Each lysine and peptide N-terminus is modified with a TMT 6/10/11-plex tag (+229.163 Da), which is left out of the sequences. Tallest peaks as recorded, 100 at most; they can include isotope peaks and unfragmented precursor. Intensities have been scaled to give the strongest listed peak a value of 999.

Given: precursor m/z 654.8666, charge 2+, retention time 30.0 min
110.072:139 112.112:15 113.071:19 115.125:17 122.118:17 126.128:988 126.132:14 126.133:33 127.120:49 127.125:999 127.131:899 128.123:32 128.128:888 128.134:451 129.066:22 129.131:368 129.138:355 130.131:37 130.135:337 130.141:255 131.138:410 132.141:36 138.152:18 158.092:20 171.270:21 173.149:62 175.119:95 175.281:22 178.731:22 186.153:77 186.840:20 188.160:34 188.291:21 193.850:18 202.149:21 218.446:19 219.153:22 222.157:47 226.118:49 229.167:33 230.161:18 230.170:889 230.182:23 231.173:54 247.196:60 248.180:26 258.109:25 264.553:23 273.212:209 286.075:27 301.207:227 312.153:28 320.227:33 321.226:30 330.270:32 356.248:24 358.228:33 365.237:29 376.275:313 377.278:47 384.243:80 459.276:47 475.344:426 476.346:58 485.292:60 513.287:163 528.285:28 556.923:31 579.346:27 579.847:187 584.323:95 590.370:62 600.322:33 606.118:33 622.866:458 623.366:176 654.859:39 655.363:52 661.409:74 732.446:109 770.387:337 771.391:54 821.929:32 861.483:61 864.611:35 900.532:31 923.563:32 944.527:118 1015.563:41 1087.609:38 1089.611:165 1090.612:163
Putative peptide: AM[Oxidation]EAADVK - 99%
Modified residues: oxidation on M2
Molecular formula: C50[13C]8H99N11[15N]2O18S
Source protein: Large ribosomal subunit protein eL14 domain-containing protein (KIW84_063632, A0A9D4WAC7)
Protein positions: 91-98
Protein's organism: Pisum sativum
Measured neutral mass: 1307.719 Da
Order not fixed by the main ion series: none
Labelled peaks: 127.125 reporter ion, 126.128 reporter ion, 127.131 reporter ion, 230.170 intact tag, 128.128 reporter ion, 622.866 precursor-CH4SO++, 128.134 reporter ion, 475.344 y2, 131.138 reporter ion, 129.131 reporter ion, 129.138 reporter ion, 770.387 b6-CH4SO, 130.135 reporter ion, 376.275 y1, 130.141 reporter ion, 301.207 b1, 273.212 a1, 623.366 precursor-CH4SO++ iso1, 513.287 b3-CH4SO, 944.527 y7-CH4SO, 732.446 y5, 584.323 b4-CH4SO, 384.243 b2-CH4SO, 661.409 y4, 590.370 y3, 861.483 y6, 476.346 y2 iso1, 231.173 intact tag iso1, 771.391 b6-CH4SO iso1, 655.363 b5-CH4SO, 127.120 reporter ion, 377.278 y1 iso1, 130.131 reporter ion, 132.141 reporter ion iso1, 126.133 reporter ion, 128.123 reporter ion, 258.109 internal-AAD, 126.132 reporter ion

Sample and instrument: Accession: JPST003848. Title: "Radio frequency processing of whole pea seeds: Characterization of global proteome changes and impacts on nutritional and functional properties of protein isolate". Source organism: Lathyrus oleraceus subsp. oleraceus. Yellow pea seeds were treated with radio frequency processing and the protein isolate was analysed by TMT-labelled global proteomics. Runs are fractions of two TMT plexes; the mixed conditions are labelled within each run. Sample details: material: seed protein isolate. Protein cleavage by trypsin. Recorded with HCD fragmentation (instrument: Q Exactive).